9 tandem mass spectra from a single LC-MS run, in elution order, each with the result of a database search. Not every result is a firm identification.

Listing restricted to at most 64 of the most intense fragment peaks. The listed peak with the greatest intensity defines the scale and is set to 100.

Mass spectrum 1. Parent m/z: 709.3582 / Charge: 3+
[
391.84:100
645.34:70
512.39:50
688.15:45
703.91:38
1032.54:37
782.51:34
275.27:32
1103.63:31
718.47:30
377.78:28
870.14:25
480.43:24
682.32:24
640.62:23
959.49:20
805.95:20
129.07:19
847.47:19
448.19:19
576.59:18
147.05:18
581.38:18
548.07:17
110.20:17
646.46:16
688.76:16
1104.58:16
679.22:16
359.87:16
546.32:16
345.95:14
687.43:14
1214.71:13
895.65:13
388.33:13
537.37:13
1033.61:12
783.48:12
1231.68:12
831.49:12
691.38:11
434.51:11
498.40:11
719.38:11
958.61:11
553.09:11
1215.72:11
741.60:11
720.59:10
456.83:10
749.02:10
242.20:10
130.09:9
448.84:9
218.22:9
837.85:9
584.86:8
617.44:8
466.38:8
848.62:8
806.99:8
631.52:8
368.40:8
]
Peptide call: not identified

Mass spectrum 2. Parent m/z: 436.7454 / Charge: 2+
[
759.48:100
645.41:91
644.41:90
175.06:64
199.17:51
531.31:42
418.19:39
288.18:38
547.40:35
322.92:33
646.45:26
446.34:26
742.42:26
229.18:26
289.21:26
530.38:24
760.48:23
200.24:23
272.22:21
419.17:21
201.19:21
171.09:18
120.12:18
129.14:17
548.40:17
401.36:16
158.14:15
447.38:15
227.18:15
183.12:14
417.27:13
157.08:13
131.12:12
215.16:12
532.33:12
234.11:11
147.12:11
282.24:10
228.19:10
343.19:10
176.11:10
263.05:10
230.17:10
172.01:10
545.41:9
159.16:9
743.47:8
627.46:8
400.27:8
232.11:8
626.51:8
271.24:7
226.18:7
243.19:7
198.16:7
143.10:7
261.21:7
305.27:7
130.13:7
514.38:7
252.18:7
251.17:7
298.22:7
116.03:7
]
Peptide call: IDIIENR (98%)
Molecular formula: C37H65N11O13
Theoretical neutral mass: 871.4763 Da
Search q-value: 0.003
From protein: Argininosuccinate synthase (argG, P57158)
Peak labels:
mz,ion
175.06,y1 +R
289.21,y2 +N
418.19,y3 +E
531.31,y4 +I
644.41,y5 +I
322.92,y5++
759.48,y6 +D
229.18,b2 +ID
158.14,y1-NH3
271.24,y2-H2O
400.27,y3-H2O
514.38,y4-NH3
626.51,y5-H2O
742.42,y6-NH3
532.33,y4 isotope
743.47,y6-NH3 isotope
760.48,y6 isotope

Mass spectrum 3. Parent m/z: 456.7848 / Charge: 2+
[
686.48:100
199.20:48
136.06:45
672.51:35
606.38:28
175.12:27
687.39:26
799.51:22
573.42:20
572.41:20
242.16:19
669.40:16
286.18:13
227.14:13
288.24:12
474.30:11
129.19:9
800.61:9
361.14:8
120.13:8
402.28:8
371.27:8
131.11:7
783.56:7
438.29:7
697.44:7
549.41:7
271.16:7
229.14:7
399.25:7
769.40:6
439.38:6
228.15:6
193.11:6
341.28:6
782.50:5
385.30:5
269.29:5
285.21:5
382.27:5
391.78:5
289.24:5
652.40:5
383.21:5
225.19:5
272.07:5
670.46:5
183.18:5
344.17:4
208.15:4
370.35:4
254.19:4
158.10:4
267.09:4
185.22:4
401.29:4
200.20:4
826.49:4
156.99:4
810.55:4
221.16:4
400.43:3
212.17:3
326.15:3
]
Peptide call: LLNNGIIR (95%)
Molecular formula: C40H73N13O11
Theoretical neutral mass: 911.5553 Da
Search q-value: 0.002
From protein: 2,3,4,5-tetrahydropyridine-2,6-dicarboxylate N-succinyltransferase (dapD, P57323)
Peak labels:
mz,ion
175.12,y1 +R
288.24,y2 +I
401.29,y3 +I
572.41,y5 +NG
686.48,y6 +N
799.51,y7 +L
227.14,b2 +LL
341.28,b3 +N
158.10,y1-NH3
271.16,y2-NH3
669.40,y6-NH3
782.50,y7-NH3
438.29,b4-NH3
199.20,a2
670.46,y6-NH3 isotope
687.39,y6 isotope
800.61,y7 isotope

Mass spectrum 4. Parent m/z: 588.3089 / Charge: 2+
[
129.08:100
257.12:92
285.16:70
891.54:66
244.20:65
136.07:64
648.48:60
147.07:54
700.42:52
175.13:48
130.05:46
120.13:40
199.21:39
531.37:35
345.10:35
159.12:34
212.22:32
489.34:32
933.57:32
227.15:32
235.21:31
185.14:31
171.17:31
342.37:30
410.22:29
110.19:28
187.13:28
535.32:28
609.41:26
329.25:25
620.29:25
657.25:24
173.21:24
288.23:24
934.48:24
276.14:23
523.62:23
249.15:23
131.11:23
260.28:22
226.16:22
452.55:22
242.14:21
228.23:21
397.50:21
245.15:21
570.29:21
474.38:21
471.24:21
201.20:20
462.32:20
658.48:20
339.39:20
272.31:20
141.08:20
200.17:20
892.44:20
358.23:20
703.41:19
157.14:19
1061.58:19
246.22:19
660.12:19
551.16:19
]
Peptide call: HFPHWNIPK (98%)
Molecular formula: C58H78N16O11
Theoretical neutral mass: 1174.6036 Da
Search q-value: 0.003
From protein: Sulfate adenylyltransferase subunit 1 (cysN, P57498)
Peak labels:
mz,ion
147.07,y1 +K
244.20,y2 +P
471.24,y4 +NI
657.25,y5 +W
329.25,y5++
891.54,y7 +PH
285.16,b2 +HF
260.28,b4++ +PH
129.08,y1-H2O
226.16,y2-H2O
339.39,y3-H2O
257.12,a2
120.13,immonium F
159.12,immonium W
892.44,y7 isotope

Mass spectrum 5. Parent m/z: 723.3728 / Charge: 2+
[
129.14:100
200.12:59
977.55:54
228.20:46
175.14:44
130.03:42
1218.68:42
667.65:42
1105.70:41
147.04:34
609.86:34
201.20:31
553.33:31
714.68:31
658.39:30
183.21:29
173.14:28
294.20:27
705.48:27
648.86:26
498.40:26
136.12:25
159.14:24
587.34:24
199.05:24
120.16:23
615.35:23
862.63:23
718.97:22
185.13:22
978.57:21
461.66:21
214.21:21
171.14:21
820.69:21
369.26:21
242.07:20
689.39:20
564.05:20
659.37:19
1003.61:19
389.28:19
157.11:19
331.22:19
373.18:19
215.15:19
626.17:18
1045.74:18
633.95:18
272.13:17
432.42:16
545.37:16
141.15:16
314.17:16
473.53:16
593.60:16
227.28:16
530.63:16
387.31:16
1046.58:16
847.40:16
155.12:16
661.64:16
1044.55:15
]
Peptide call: NILKDC(cam)DAEVLR (95%)
Molecular formula: C60H104N18O21S
Theoretical neutral mass: 1444.7344 Da
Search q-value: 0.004
From protein: Cysteine--tRNA ligase (cysS, P57558)
Peak labels:
mz,ion
175.14,y1 +R
387.31,y3 +VL
587.34,y5 +AE
977.55,y8 +DC(cam)D
1105.70,y9 +K
553.33,y9++
1218.68,y10 +L
609.86,y10++
228.20,b2 +NI
157.11,y1-H2O
369.26,y3-H2O
498.40,y4-H2O
200.12,a2
714.68,precursor-H2O++
978.57,y8 isotope

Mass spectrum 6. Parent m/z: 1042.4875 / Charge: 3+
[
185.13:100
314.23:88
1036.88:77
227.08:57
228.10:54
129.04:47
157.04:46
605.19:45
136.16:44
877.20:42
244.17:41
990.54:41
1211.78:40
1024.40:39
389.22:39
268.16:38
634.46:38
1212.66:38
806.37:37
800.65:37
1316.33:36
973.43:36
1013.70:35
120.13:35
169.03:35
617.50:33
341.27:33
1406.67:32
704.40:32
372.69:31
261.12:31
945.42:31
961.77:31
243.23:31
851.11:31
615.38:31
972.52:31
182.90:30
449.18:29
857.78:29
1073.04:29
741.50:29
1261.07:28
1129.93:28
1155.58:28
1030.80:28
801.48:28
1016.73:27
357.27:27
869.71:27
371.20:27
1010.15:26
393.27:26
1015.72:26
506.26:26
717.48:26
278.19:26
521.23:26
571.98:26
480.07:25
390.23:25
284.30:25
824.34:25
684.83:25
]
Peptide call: no peptide assigned

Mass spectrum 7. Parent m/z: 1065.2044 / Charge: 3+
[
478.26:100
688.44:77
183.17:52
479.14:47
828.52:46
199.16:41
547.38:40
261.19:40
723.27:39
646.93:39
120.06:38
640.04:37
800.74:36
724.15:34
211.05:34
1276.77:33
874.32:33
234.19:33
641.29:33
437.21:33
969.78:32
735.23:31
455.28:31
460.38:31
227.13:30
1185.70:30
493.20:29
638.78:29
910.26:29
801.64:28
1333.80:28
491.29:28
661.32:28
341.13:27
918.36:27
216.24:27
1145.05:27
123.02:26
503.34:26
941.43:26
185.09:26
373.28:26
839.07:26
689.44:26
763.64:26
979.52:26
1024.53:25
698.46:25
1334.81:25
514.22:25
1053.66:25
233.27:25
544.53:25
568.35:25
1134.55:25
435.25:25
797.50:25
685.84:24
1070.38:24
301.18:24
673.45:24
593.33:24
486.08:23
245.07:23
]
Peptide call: no confident match

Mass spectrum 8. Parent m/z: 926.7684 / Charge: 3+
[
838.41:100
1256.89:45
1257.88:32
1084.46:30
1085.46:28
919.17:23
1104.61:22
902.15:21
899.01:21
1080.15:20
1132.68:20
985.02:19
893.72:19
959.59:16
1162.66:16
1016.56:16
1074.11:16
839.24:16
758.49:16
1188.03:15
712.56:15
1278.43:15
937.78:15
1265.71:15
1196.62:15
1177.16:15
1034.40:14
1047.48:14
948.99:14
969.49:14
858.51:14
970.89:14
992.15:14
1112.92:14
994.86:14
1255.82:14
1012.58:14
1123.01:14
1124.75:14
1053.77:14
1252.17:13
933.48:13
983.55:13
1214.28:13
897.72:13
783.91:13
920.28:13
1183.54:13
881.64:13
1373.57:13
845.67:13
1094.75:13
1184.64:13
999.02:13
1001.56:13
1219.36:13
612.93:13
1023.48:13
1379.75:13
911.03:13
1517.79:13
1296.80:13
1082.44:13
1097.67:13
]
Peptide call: unassigned

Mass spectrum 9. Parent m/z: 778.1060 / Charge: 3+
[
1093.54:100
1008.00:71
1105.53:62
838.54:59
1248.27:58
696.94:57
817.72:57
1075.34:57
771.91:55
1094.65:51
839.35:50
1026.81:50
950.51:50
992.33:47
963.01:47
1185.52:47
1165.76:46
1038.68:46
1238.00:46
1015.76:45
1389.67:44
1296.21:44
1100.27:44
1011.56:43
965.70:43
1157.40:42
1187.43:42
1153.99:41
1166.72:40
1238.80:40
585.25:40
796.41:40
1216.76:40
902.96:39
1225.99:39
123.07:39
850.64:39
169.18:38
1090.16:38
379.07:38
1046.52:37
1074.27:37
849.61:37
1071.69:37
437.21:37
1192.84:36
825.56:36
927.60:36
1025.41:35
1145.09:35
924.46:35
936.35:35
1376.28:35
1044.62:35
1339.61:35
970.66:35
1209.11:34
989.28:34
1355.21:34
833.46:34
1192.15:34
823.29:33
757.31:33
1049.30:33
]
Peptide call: no confident match

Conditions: The specimen is from Buchnera aphidicola str. APS (Acyrthosiphon pisum). Tests a procedure to isolate flagellum basal body complexes from the membrane of the aphid endosymbiont Buchnera aphidicola. Samples were taken at five successive purification steps (lysate, pH 10, first spin, third spin, final pellet) and analysed by proteomics to follow the enrichment of flagellum-related proteins. Protein digestion was performed with trypsin. The mass spectrometer used for acquisition was Orbitrap Fusion. Expect fragment mass errors of up to 0.5 m/z.